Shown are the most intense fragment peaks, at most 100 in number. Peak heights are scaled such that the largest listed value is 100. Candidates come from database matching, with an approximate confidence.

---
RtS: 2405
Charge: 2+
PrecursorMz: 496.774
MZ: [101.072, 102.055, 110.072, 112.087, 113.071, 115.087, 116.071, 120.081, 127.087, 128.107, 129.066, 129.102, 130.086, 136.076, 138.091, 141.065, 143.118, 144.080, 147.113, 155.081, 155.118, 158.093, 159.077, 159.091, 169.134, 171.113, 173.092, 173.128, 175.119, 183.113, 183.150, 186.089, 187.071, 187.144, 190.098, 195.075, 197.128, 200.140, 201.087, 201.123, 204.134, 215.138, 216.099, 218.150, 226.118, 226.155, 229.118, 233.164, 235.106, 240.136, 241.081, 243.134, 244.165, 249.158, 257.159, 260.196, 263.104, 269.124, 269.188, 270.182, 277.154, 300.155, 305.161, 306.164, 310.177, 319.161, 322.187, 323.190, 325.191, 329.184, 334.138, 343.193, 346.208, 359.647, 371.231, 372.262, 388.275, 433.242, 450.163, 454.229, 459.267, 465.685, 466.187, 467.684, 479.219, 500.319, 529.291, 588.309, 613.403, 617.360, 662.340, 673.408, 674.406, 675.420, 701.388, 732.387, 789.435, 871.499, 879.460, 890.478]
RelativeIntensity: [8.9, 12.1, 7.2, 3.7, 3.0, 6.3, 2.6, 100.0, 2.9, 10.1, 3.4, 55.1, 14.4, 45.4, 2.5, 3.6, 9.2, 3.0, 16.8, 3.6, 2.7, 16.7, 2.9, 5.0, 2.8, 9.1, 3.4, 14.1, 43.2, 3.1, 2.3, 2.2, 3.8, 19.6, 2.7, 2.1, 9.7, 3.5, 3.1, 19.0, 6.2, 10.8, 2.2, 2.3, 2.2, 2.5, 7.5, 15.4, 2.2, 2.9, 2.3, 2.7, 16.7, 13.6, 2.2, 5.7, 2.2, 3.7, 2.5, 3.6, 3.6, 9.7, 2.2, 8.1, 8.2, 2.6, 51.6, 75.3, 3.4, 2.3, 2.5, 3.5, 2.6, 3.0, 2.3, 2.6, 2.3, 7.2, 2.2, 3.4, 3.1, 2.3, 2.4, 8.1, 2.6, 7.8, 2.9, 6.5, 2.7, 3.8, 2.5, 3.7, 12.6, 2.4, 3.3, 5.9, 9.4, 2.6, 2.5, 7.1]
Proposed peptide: IFDALSQAK
ID confidence: 99%
Modifications: none | Theoretical neutral mass: 991.5338 Da | Explained intensity: 31% | Backbone bonds with an ion: 7 of 8 | Protein: J domain-containing protein (PHATRDRAFT_43133, B7FQR3) | Location: 464-472 | Residues whose order the peaks leave open: A4-L5
Marked peaks:
| m/z | ion |
|---|---|
| 120.081 | immonium F |
| 129.102 | y1-H2O |
| 201.123 | y2-NH3 |
| 147.113 | y1 |
| 233.164 | a2 |
| 130.086 | y1-NH3 |
| 300.155 | DAL internal |
| 101.072 | immonium Q |
| 433.242 | y4 |
| 732.387 | y7 |
| 617.360 | y6 |
| 200.140 | y2-H2O |
| 529.291 | y5-NH3 |
| 346.208 | y3 |
| 334.138 | FDA internal |
| 879.460 | y8 |
| 329.184 | y3-NH3 |
| 218.150 | y2 |

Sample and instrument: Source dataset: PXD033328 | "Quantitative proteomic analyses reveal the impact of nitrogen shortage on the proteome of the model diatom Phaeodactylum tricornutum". Biological source: Phaeodactylum tricornutum. The study provides a reference proteome of the model diatom Phaeodactylum tricornutum under nitrogen shortage. Cells were grown for 7 days in triplicate flasks in nitrogen-rich (10N10P) or nitrate-free (00N10P) artificial seawater medium, and proteomes were compared by label-free quantitative proteomics. Enzymatic digestion was performed using trypsin. Note that the data were acquired on Q Exactive HF with HCD fragmentation.